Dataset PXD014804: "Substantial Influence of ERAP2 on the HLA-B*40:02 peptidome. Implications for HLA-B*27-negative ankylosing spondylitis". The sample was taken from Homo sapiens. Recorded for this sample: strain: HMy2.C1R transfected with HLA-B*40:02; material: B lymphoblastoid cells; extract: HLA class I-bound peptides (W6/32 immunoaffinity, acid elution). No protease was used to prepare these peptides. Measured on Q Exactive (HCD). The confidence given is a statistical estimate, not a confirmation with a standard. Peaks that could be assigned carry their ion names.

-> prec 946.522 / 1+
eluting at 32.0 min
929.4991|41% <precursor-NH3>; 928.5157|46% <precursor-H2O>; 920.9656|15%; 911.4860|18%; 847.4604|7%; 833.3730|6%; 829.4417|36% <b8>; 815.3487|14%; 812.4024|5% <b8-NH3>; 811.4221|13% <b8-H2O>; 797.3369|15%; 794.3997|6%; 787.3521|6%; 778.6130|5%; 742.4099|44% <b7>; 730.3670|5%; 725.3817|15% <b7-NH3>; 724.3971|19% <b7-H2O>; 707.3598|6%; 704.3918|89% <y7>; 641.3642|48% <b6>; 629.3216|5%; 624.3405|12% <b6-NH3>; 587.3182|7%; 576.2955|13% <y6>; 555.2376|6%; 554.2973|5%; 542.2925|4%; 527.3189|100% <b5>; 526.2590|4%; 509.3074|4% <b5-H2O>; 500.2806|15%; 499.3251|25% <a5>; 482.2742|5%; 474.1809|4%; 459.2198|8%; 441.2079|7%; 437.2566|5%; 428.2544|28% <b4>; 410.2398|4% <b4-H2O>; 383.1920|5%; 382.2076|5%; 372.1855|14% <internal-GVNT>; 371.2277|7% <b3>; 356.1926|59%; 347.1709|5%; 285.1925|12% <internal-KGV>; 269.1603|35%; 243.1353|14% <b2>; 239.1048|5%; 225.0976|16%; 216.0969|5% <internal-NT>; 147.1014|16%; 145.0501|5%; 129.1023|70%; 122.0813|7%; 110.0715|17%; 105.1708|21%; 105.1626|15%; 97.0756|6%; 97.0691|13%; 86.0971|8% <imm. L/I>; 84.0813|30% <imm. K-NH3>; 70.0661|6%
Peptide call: LEKGVNTSV
Conf.: 0.99
Other possibilities: none close
Formula: C40H71N11O15
Theoretical neutral mass: 945.5131 Da
Matched intensity: 57%
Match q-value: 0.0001
Order taken from the database: L1-E2